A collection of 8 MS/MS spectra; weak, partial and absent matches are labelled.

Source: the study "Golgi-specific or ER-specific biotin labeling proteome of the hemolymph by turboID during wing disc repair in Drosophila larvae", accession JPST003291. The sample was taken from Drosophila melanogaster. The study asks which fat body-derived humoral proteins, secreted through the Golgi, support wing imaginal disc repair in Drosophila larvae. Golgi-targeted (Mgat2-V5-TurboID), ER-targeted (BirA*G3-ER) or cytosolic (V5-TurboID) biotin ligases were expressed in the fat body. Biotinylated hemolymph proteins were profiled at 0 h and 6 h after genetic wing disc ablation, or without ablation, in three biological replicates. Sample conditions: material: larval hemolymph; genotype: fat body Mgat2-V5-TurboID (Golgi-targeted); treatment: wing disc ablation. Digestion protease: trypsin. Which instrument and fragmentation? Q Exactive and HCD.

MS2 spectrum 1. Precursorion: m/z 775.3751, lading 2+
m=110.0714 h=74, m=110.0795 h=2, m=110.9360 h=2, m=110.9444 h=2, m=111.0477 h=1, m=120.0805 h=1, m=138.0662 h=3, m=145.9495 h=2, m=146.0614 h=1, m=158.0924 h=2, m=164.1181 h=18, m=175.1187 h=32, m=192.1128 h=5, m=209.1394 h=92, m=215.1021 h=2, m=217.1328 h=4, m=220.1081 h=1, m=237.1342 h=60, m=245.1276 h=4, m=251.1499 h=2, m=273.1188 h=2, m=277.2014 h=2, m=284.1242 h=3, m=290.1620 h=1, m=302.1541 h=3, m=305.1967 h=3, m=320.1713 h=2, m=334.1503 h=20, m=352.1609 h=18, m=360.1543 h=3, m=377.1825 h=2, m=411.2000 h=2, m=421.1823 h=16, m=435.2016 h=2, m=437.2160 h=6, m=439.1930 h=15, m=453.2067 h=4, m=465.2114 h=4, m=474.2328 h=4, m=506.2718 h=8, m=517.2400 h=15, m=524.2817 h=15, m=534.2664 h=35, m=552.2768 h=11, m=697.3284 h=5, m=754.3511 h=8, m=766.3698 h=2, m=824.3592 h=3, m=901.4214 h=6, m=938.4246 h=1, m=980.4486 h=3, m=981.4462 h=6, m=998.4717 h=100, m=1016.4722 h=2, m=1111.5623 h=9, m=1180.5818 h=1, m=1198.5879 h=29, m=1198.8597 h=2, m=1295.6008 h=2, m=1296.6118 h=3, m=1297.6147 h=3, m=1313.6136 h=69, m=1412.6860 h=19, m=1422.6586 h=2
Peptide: HVDSLPFGYPFDR [99%]
Modifications: none | Bond coverage: 11 of 12 | Residues whose order the peaks leave open: F11-D12
Peak annotations: y1 +R at 175.12 | y3 +FD at 437.22 | y4 +P at 534.27 | y5 +Y at 697.33 | y6 +G at 754.35 | y7 +F at 901.42 | y8 +P at 998.47 | y9 +L at 1111.56 | y10 +S at 1198.59 | y11 +D at 1313.61 | y12 +V at 1412.69 | b2 +HV at 237.13 | b3 +D at 352.16 | b4 +S at 439.19 | b5 +L at 552.28 | y1-17 at 158.09 | y2-17 at 273.12 | y4-17 at 517.24 | y8-17 at 981.45 | y10-18 at 1180.58 | y11-18 at 1295.60 | b3-18 at 334.15 | b4-18 at 421.18 | a2 at 209.14 | a4 at 411.20 | a5 at 524.28 | p-18(2+) at 766.37 | internal-VD at 215.10 | internal-PF-28 at 217.13 | internal-PF at 245.13 | internal-PFD at 360.15 | internal-PFGY at 465.21 | immonium H at 110.07 | immonium F at 120.08 | y11-18 M+1 at 1296.61 | y11-18 M+2 at 1297.61

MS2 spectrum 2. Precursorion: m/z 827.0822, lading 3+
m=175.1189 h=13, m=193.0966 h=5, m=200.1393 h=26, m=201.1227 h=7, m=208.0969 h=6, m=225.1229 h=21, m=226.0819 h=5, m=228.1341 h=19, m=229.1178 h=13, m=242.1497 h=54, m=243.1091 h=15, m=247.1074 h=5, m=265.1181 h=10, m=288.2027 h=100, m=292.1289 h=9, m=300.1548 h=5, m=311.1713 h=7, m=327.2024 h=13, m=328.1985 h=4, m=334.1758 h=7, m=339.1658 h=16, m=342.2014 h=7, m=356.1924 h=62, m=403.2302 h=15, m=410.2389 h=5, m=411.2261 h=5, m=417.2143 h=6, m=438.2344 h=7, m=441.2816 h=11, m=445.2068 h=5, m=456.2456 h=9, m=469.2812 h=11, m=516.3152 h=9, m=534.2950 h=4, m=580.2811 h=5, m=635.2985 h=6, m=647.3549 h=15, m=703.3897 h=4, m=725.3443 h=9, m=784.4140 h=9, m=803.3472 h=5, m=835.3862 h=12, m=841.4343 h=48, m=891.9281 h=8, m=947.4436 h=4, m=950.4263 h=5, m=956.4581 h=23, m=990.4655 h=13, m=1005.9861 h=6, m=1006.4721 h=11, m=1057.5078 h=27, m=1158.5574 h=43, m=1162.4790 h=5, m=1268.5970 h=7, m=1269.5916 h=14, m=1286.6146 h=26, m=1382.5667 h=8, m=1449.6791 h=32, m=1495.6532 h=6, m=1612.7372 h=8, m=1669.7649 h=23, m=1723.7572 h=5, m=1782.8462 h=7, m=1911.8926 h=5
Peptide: IQNIVELGYYQTTDGHMIDLR [99%]
Modifications: none | Bond coverage: 19 of 20 | Residues whose order the peaks leave open: I1-Q2
Peak annotations: y1 +R at 175.12 | y2 +L at 288.20 | y3 +D at 403.23 | y4 +I at 516.32 | y5 +M at 647.35 | y6 +H at 784.41 | y7 +G at 841.43 | y8 +D at 956.46 | y9 +T at 1057.51 | y10 +T at 1158.56 | y11 +Q at 1286.61 | y12 +Y at 1449.68 | y12(2+) at 725.34 | y13 +Y at 1612.74 | y14 +G at 1669.76 | y14(2+) at 835.39 | y15 +L at 1782.85 | y15(2+) at 891.93 | y16 +E at 1911.89 | y17(2+) +V at 1005.99 | b2 +IQ at 242.15 | b3 +N at 356.19 | b4 +I at 469.28 | y11-18 at 1268.60 | y11-17 at 1269.59 | y11-17(2+) at 635.30 | y16-18(2+) at 947.44 | b2-17 at 225.12 | b3-17 at 339.17 | a3 at 328.20 | a4 at 441.28 | internal-NI-28 at 200.14 | internal-VE-28 at 201.12 | internal-NI at 228.13 | internal-VE at 229.12 | internal-QN at 243.11 | internal-YQ at 292.13 | internal-ELG at 300.15 | internal-NIV at 327.20 | internal-LGY at 334.18 | internal-IVE at 342.20 | internal-NIVE at 456.25

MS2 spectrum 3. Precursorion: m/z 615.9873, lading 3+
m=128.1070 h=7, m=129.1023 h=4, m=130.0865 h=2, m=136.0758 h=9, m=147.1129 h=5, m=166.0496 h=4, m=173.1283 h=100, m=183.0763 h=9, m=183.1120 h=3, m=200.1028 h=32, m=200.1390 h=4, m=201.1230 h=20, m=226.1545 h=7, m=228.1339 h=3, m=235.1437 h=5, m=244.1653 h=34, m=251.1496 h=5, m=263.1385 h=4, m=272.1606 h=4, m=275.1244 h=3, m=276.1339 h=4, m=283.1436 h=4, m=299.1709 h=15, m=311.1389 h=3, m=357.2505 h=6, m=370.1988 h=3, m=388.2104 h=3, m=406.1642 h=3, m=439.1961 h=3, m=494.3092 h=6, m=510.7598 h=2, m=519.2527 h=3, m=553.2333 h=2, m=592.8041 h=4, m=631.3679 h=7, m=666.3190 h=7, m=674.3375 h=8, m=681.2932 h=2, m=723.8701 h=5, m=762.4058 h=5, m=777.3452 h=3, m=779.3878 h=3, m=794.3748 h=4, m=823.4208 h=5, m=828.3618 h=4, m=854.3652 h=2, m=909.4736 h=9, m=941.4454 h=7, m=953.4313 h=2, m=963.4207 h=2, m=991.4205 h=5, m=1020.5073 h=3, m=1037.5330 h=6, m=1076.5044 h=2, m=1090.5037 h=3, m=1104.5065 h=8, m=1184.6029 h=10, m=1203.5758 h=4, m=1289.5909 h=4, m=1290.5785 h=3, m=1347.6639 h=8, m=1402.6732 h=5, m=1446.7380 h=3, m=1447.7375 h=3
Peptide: SIAQVYFQFMHHLPK [99%]
Modifications: none | Bond coverage: 13 of 14 | Residues whose order the peaks leave open: S1-I2
Peak annotations: y1 +K at 147.11 | y2 +P at 244.17 | y3 +L at 357.25 | y4 +H at 494.31 | y5 +H at 631.37 | y6 +M at 762.41 | y7 +F at 909.47 | y8 +Q at 1037.53 | y9 +F at 1184.60 | y9(2+) at 592.80 | y10 +Y at 1347.66 | y10(2+) at 674.34 | y11 +V at 1446.74 | y11(2+) at 723.87 | y13(2+) +AQ at 823.42 | b2 +SI at 201.12 | b3 +A at 272.16 | y1-18 at 129.10 | y1-17 at 130.09 | y2-18 at 226.15 | y8-17 at 1020.51 | y8-17(2+) at 510.76 | y12-17(2+) at 779.39 | b2-18 at 183.11 | a2 at 173.13 | internal-AQ at 200.10 | internal-QV-28 at 200.14 | internal-QV at 228.13 | internal-VY-28 at 235.14 | internal-HL at 251.15 | internal-VY at 263.14 | internal-HH at 275.12 | internal-FQ at 276.13 | internal-YF-28 at 283.14 | internal-AQV at 299.17 | internal-YF at 311.14 | internal-HHL at 388.21 | internal-MHH at 406.16 | internal-YFQ at 439.20 | internal-MHHL at 519.25 | internal-FMHH at 553.23 | immonium Y at 136.08 | y11 M+1 at 1447.74

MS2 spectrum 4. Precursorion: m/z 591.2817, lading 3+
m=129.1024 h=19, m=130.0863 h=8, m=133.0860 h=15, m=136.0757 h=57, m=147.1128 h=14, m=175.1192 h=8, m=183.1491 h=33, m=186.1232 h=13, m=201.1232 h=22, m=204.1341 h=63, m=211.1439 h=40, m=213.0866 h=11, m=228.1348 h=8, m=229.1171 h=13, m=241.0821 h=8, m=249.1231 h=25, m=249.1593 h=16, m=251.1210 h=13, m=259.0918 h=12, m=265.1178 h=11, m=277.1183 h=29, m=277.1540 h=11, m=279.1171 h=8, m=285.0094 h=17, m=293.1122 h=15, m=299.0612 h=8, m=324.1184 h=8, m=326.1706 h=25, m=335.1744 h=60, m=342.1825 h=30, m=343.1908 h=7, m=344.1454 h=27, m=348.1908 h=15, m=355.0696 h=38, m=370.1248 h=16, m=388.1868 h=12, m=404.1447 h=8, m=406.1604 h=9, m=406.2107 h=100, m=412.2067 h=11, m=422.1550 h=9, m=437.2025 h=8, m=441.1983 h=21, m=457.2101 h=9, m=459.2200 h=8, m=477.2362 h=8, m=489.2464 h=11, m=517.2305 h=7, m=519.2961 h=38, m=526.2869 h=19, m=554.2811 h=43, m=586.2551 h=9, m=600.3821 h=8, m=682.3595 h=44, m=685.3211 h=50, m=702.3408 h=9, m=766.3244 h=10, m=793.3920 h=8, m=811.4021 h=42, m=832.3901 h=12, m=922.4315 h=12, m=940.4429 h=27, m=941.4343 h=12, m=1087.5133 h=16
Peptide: VEDPLMFEEYIAMGK [99%]
Modifications: none | Bond coverage: 13 of 14 | Residues whose order the peaks leave open: V1-E2
Peak annotations: y1 +K at 147.11 | y2 +G at 204.13 | y3 +M at 335.17 | y4 +A at 406.21 | y5 +I at 519.30 | y6 +Y at 682.36 | y7 +E at 811.40 | y8 +E at 940.44 | y9 +F at 1087.51 | b2 +VE at 229.12 | b3 +D at 344.15 | b4 +P at 441.20 | b5 +L at 554.28 | b6 +M at 685.32 | b7 +F at 832.39 | y1-18 at 129.10 | y1-17 at 130.09 | y2-18 at 186.12 | y7-18 at 793.39 | y8-18 at 922.43 | a2 at 201.12 | a5 at 526.29 | internal-PL-28 at 183.15 | internal-PL at 211.14 | internal-DP at 213.09 | internal-EE-18 at 241.08 | internal-FE-28 at 249.12 | internal-YI-28 at 249.16 | internal-MF-28 at 251.12 | internal-EE at 259.09 | internal-EY-28 at 265.12 | internal-FE at 277.12 | internal-YI at 277.15 | internal-MF at 279.12 | internal-EY at 293.11 | internal-DPL at 326.17 | internal-PLM at 342.18 | internal-YIA at 348.19 | internal-EEY-18 at 404.14 | internal-FEE at 406.16 | internal-EEY at 422.16 | internal-DPLM at 457.21 | internal-EYIA at 477.24 | immonium Y at 136.08

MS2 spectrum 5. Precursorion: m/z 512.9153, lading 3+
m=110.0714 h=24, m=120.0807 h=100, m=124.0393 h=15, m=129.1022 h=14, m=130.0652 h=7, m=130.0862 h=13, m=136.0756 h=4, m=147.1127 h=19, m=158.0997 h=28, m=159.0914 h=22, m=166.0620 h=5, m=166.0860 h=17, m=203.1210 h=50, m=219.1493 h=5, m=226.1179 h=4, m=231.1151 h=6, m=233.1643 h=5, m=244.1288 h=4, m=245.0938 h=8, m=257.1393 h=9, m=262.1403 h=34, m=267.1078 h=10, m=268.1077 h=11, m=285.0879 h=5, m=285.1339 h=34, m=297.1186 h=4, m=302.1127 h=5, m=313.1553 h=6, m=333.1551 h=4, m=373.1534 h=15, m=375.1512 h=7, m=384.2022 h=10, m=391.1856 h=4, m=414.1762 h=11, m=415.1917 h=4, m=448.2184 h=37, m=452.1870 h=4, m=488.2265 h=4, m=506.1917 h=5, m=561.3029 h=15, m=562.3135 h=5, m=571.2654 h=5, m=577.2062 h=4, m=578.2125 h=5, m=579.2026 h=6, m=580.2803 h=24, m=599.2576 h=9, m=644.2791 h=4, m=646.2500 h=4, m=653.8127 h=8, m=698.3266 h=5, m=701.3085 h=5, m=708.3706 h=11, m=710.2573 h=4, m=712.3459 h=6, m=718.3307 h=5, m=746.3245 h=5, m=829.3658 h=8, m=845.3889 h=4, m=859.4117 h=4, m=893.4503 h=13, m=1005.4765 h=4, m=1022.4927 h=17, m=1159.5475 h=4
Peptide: MVFHEGQFLWDK [99%]
Modifications: none | Bond coverage: 10 of 11 | Residues whose order the peaks leave open: M1-V2
Peak annotations: y1 +K at 147.11 | y2 +D at 262.14 | y3 +W at 448.22 | y4 +L at 561.30 | y5 +F at 708.37 | y7 +GQ at 893.45 | y8 +E at 1022.49 | y9 +H at 1159.55 | y9(2+) at 580.28 | y10(2+) +F at 653.81 | b2 +MV at 231.12 | b5 +FHE at 644.28 | b6 +G at 701.31 | b7 +Q at 829.37 | y1-18 at 129.10 | y1-17 at 130.09 | y2-18 at 244.13 | a2 at 203.12 | internal-FH-28 at 257.14 | internal-HE at 267.11 | internal-FH at 285.13 | internal-WD at 302.11 | internal-GQF at 333.16 | internal-VFH at 384.20 | internal-FHE at 414.18 | internal-HEGQ at 452.19 | immonium H at 110.07 | immonium F at 120.08 | immonium W at 159.09

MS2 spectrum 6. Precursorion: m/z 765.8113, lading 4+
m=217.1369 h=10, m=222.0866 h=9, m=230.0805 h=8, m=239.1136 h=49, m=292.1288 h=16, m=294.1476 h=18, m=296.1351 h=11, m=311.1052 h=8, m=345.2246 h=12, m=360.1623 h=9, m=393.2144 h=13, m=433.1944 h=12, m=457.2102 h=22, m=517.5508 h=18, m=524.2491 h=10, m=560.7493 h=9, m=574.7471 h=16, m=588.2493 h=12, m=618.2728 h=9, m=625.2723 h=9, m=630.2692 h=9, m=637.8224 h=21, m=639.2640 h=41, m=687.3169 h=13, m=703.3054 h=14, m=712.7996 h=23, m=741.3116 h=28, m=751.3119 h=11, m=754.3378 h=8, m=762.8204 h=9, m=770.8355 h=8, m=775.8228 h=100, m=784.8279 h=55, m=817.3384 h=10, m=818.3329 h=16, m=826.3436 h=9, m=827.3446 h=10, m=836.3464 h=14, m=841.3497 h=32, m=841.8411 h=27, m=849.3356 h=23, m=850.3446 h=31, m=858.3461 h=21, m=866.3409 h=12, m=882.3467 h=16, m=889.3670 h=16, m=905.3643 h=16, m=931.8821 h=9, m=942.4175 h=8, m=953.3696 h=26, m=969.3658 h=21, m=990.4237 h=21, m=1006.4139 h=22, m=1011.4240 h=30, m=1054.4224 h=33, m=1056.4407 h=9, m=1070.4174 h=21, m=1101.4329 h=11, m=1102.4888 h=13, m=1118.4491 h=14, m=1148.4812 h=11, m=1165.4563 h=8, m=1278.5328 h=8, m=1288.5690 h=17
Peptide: THGHGQTYEHEFGSM[+15.9949]YQTSDYMYM[+15.9949]K [98%]
Modifications: oxidation on M15 and oxidation on M24 | Bond coverage: 19 of 24 | Residues whose order the peaks leave open: T1-H2, G5-Q6, Y8-E9, Y16-Q17, M24-K25
Peak annotations: y2 +M[+15.9949]K at 294.15 | y3 +Y at 457.21 | y4 +M at 588.25 | y5 +Y at 751.31 | y6 +D at 866.34 | y7 +S at 953.37 | y8 +T at 1054.42 | b2 +TH at 239.11 | b3 +G at 296.14 | b4 +H at 433.19 | b6 +GQ at 618.27 | b7(2+) +T at 360.16 | b9 +YE at 1011.42 | b10 +H at 1148.48 | b10(2+) at 574.75 | b11(2+) +E at 639.26 | b12(2+) +F at 712.80 | b13(2+) +G at 741.31 | b14(2+) +S at 784.83 | b15(2+) +M[+15.9949] at 858.35 | y3-64 at 393.21 | y4-64 at 524.25 | y5-64 at 687.32 | y8-64 at 990.42 | y9-17 at 1165.46 | b11-18(2+) at 630.27 | b14-18(2+) at 775.82 | b15-18(2+) at 849.34 | internal-YQ at 292.13 | internal-M[+15.9949]Y at 311.11

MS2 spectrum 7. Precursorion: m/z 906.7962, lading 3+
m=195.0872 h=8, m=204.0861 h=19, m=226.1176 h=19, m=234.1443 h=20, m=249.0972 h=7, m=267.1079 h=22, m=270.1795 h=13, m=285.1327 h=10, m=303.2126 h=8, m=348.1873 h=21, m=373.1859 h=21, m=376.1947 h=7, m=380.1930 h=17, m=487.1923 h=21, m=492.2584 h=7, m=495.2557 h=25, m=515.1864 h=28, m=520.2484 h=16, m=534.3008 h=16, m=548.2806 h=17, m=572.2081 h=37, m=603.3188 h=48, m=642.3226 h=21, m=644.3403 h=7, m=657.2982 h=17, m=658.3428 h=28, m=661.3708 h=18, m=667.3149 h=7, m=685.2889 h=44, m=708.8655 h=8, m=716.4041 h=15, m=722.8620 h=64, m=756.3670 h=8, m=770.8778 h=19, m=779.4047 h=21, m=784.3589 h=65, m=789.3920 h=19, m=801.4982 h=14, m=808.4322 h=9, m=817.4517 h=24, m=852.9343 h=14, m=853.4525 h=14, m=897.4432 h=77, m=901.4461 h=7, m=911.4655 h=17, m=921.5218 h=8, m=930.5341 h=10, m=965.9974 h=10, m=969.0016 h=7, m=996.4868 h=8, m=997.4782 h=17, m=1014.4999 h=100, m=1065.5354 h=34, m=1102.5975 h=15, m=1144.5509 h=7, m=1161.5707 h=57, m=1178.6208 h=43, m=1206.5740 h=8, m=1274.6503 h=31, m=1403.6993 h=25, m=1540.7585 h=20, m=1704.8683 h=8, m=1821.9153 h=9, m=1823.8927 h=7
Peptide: DDFHGLVLPAIHEIFPQFFFNSK [99%]
Modifications: none | Bond coverage: 16 of 22 | Residues whose order the peaks leave open: D1-H4, P9-A10, P16-Q17, S22-K23
Peak annotations: y2 +SK at 234.14 | y3 +N at 348.19 | y4 +F at 495.26 | y5 +F at 642.32 | y6 +F at 789.39 | y8 +PQ at 1014.50 | y9 +F at 1161.57 | y10 +I at 1274.65 | y11 +E at 1403.70 | y12 +H at 1540.76 | y12(2+) at 770.88 | y15 +PAI at 1821.92 | y15(2+) at 911.47 | y19(2+) at 1102.60 | b4 at 515.19 | b5 +G at 572.21 | b6 +L at 685.29 | b7 +V at 784.36 | b8 +L at 897.44 | b10 +PA at 1065.54 | b11 +I at 1178.62 | b12(2+) +H at 658.34 | b13(2+) +E at 722.86 | b14(2+) +I at 779.40 | b15 +F at 1704.87 | b15(2+) at 852.93 | y8-18 at 996.49 | y8-17 at 997.48 | y9-17 at 1144.55 | a4 at 487.19 | a6 at 657.30 | a7 at 756.37 | internal-HG at 195.09 | internal-PQ at 226.12 | internal-HE-18 at 249.10 | internal-HE at 267.11 | internal-GLV at 270.18 | internal-FH at 285.13 | internal-FPQ at 373.19 | internal-IHE at 380.19 | internal-PAIHE at 548.28

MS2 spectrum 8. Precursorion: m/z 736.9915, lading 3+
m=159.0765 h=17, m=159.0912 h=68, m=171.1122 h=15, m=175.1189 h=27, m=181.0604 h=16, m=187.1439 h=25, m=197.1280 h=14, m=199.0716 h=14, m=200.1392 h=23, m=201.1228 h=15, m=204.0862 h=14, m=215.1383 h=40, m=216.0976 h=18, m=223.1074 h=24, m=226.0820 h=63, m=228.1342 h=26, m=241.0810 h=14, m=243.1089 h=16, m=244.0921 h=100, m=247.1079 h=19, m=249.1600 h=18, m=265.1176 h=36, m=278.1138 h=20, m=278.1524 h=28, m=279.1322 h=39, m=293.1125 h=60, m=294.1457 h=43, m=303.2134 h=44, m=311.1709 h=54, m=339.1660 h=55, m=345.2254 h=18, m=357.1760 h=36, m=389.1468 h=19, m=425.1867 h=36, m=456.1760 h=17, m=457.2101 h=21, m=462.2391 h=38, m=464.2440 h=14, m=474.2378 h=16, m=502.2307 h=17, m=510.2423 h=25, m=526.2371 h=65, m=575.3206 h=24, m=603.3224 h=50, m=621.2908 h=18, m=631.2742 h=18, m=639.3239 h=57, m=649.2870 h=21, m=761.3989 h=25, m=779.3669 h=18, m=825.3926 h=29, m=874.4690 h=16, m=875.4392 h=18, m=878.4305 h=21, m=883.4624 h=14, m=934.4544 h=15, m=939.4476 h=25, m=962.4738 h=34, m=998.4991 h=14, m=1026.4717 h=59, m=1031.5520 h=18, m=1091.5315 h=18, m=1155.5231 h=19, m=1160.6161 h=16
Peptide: ENIYEYNQESNWLTMM[+15.9949]K [55%]; or ENIYEYNQESNWLTM[+15.9949]MK [45%]
The fragments leave the site open.
Peak annotations (best match): y2 +M[+15.9949]K at 294.15 | y3 +M at 425.19 | y4 +T at 526.24 | y5 +L at 639.32 | y6 +W at 825.39 | y7 +N at 939.45 | y8 +S at 1026.47 | y9 +E at 1155.52 | b2 +EN at 244.09 | b3 +I at 357.18 | b5 +YE at 649.29 | y4-64 at 462.24 | y5-64 at 575.32 | y6-64 at 761.40 | y7-64 at 875.44 | y8-64 at 962.47 | b2-18 at 226.08 | b3-18 at 339.17 | b4-18 at 502.23 | b5-18 at 631.27 | a2 at 216.10 | a5 at 621.29 | internal-YEY at 456.18 | immonium W at 159.09